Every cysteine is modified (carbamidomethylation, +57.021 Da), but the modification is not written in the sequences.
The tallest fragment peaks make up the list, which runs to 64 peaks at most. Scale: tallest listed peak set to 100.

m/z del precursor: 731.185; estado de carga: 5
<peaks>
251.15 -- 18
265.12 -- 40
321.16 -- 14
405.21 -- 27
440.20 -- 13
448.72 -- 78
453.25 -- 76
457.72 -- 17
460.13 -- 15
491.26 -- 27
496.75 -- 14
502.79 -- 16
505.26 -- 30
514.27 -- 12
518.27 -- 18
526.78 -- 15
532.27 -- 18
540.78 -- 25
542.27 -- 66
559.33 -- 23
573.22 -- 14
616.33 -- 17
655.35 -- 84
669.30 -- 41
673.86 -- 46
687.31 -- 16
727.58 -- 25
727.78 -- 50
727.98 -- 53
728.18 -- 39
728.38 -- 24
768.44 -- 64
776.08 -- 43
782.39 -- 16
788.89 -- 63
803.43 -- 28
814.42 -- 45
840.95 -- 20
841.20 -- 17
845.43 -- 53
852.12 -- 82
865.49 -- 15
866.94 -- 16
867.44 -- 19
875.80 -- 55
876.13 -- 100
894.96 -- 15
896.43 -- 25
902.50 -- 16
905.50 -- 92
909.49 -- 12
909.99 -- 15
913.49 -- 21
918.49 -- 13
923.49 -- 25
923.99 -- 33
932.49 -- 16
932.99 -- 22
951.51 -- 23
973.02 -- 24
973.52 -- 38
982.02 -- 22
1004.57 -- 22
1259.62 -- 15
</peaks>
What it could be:
* EYKEHLNLALDGRPNIVIDDGGDLVHLLHTER (prob. 99%)
Monoisotopic mass: 3650.8805 Da
Intensity explained: 85%
Bonds covered: 18 of 31
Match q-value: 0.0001
From protein: Adenosylhomocysteinase (ahcY, A3DEQ3)
Observed mass: 3650.889 Da
Residues whose order the peaks leave open: E1-H5, L6-N7, G12-N15, G21-D23, T30-R32
Assignments: {"int(HL)": 251.15, "a2": 265.12, "y3": 405.21, "b7-H2O 2+": 448.72, "y7 2+": 453.25, "b7 2+": 457.72, "y8 2+": 502.79, "b8-H2O 2+": 505.26, "b8 2+": 514.27, "b9-H2O 2+": 540.78, "y4": 542.27, "y9 2+": 559.33, "y5": 655.35, "b5-H2O": 669.30, "y12 2+": 673.86, "b5": 687.31, "parent-H2O 5+": 727.58, "parent-NH3 5+": 727.78, "parent-NH3 5+ isotope": 727.98, "parent-NH3 5+ 2nd isotope": 728.18, "parent-NH3 5+ 3rd isotope": 728.38, "y6": 768.44, "y21 3+": 776.08, "b6-H2O": 782.39, "y14 2+": 788.89, "y22 3+": 814.42, "y15 2+": 845.43, "y23 3+": 852.12, "b15-H2O 2+": 866.94, "b15-NH3 2+": 867.44, "y24 3+": 875.80, "y24 3+ isotope": 876.13, "y16 2+": 894.96, "b7-H2O": 896.43, "y7": 905.50, "y25 3+": 913.49, "b16-H2O 2+": 923.49, "b16-H2O 2+ isotope": 923.99, "b16 2+": 932.49, "b16 2+ isotope": 932.99, "y17 2+": 951.51, "b17-H2O 2+": 973.02, "b17-H2O 2+ isotope": 973.52, "b17 2+": 982.02, "y8": 1004.57, "b23-NH3 2+": 1259.62}

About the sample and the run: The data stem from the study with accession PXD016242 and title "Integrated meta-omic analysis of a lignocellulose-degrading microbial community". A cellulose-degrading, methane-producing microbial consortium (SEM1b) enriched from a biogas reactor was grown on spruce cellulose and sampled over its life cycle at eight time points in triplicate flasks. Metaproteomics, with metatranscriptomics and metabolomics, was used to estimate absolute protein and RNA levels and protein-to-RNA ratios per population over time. The sample: organism: SEM1b microbial consortium (Ruminiclostridium thermocellum, Coprothermobacter proteolyticus, Methanothermobacter thermautotrophicus and others); material: cells from culture; medium: spruce cellulose medium; time: 23 h. The proteins underwent trypsin digestion. Tandem mass spectra were obtained on Q Exactive by means of HCD fragmentation.